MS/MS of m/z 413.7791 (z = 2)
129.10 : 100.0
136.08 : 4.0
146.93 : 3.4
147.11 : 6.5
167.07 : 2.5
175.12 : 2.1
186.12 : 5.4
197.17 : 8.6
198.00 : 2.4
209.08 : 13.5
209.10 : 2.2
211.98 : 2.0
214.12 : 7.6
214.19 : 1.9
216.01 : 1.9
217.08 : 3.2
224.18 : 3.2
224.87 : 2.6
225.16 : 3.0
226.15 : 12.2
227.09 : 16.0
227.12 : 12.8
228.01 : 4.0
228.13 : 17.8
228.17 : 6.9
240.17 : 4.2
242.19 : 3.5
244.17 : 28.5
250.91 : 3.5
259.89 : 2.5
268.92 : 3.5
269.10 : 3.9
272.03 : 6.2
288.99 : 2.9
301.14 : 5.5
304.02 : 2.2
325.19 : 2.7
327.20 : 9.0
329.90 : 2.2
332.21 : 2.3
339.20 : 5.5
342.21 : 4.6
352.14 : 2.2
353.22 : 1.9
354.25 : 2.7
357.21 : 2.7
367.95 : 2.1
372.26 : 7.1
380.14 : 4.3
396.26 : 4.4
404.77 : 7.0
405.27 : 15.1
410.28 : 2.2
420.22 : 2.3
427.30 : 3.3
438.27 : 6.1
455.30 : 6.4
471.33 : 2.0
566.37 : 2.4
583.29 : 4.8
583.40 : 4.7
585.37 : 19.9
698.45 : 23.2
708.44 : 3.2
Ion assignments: 147.11 -> y1 | 244.17 -> y2 | 372.26 -> y3 | 471.33 -> y4 | 585.37 -> y5 | 698.45 -> y6 | 242.19 -> b2 | 455.30 -> b4 | 583.40 -> b5 | 129.10 -> y1-H2O | 226.15 -> y2-H2O | 354.25 -> y3-H2O | 224.18 -> b2-H2O | 225.16 -> b2-NH3 | 339.20 -> b3-NH3 | 438.27 -> b4-NH3 | 566.37 -> b5-NH3 | 332.21 -> b6-NH3 2+ | 214.19 -> a2 | 427.30 -> a4 | 404.77 -> prec-H2O 2+ | 405.27 -> prec-NH3 2+ | 327.20 -> internal-LNV | 342.21 -> internal-NVK
Match: KLNVKPK [good]
Formula: C38H71N11O9
Precursor error: +0.0 ppm
Backbone bonds with an ion: 6 of 6
Protein match: Big-1 domain-containing protein (BIY37_01215, A0A1V6M343)
Protein positions: 402-408
Measured neutral mass: 825.544 Da

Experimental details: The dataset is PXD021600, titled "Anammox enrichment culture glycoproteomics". The study's record names Candidatus Kuenenia stuttgartensis and Candidatus Brocadia sapporoensis. Enzyme: trypsin. Spectra from Q Exactive, fragmentation method HCD.